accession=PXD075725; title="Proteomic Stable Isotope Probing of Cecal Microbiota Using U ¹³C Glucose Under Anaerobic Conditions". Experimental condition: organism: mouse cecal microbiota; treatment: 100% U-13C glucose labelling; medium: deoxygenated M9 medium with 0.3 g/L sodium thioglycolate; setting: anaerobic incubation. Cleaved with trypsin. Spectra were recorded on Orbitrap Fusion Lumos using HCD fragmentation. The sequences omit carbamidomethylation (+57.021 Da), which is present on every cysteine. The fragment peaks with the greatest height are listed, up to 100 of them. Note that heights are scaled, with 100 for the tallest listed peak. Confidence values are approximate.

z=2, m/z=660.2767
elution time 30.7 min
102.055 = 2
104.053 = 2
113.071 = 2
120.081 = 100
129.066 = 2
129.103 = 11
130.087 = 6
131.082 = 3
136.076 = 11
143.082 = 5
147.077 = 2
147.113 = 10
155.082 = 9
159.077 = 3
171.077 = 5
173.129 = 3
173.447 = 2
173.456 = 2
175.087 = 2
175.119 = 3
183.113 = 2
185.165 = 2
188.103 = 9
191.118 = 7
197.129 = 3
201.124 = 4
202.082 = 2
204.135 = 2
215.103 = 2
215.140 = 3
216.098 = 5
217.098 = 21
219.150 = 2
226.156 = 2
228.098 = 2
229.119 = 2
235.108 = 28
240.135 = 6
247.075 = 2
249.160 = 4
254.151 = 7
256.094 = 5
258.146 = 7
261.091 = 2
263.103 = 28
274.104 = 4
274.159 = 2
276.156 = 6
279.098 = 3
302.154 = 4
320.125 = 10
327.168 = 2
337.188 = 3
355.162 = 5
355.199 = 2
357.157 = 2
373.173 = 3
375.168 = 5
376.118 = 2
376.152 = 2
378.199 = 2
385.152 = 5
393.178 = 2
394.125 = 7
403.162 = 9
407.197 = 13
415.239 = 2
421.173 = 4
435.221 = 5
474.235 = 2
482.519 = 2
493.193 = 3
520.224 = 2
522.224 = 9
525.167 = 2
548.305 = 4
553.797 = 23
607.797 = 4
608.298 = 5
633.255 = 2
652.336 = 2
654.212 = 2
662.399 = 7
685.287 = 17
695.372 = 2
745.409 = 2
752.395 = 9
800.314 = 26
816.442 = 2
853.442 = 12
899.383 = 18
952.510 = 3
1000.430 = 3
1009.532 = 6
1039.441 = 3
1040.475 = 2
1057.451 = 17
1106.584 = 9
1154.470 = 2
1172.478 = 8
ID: FDGTVDYDMEK
Assignment confidence: near certain
Other contenders: none
Mods: none | Elemental formula: C57H82N12O22S | Intensity explained: 61% | Observed mass: 1318.539 Da
Fragment annotation: 147.113: y1, 276.156: y2, 407.197: y3, 522.224: y4, 685.287: y5, 800.314: y6, 899.383: y7, 1000.430: y8, 1057.451: y9, 1172.478: y10, 263.103: b2, 320.125: b3, 421.173: b4, 129.103: y1-H2O, 130.087: y1-NH3, 258.146: y2-H2O, 1039.441: y9-H2O, 520.224: y9-H2O(2+), 1154.470: y10-H2O, 403.162: b4-H2O, 235.108: a2, 393.178: a4, 131.082: GT-CO internal, 159.077: GT internal, 173.129: TV-CO internal, 183.113: TV-H2O internal, 201.124: TV internal, 215.103: VD internal, 247.075: DM internal, 256.094: DGT-H2O internal, 261.091: ME internal, 274.104: DGT internal, 279.098: DY internal, 373.173: DGTV internal, 376.118: DME internal, 394.125: DYD internal, 493.193: VDYD internal, 525.167: DYDM internal, 102.055: immonium E, 104.053: immonium M, 120.081: immonium F, 136.076: immonium Y